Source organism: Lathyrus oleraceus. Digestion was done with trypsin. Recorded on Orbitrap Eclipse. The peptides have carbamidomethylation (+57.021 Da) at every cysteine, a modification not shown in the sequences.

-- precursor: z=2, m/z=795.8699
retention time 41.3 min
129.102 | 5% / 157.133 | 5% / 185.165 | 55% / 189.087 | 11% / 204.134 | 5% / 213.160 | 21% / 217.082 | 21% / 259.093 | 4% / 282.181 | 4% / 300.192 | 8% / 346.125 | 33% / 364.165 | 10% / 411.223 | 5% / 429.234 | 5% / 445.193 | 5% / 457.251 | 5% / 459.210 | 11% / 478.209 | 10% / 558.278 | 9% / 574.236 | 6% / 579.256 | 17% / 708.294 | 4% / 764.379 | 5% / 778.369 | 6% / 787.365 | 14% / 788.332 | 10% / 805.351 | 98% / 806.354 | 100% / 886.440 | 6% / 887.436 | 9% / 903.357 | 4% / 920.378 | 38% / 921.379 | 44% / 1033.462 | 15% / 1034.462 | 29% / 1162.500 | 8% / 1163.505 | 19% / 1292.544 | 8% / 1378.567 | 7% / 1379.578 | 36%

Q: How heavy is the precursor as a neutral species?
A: Neutral mass: 1589.725 Da; formula: (m/z − 1.00728) × 2.

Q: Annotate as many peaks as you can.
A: 129.102: y1-H2O | 185.165: a2 | 189.087: int SE-CO | 204.134: y2 | 213.160: b2 | 217.082: int SE | 259.093: int EE | 282.181: b3-H2O | 300.192: b3 | 346.125: int SEE | 364.165: y3 | 411.223: b4-H2O | 429.234: b4 | 445.193: int VSEE | 459.210: int SEEI | 478.209: y4 | 558.278: b5 | 579.256: y5 | 708.294: y6 | 788.332: y7-NH3 | 805.351: y7 | 806.354: y7 13C | 903.357: y8-NH3 | 920.378: y8 | 921.379: y8 13C | 1033.462: y9 | 1162.500: y10

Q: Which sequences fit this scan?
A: LVSEEIDPETNCGK
Estimated confidence: 0.99

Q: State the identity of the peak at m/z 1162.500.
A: The peak at m/z 1162.500 belongs to y10, i.e. the last 10 residues (EIDPETNCGK), charge 1+.

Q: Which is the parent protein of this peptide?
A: Lipoxygenase (KIW84_071989, A0A9D4VJQ2, Pisum sativum), residues 133 to 146.

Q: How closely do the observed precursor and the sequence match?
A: We calculate m/z 795.8694, so the error is +0.6 ppm.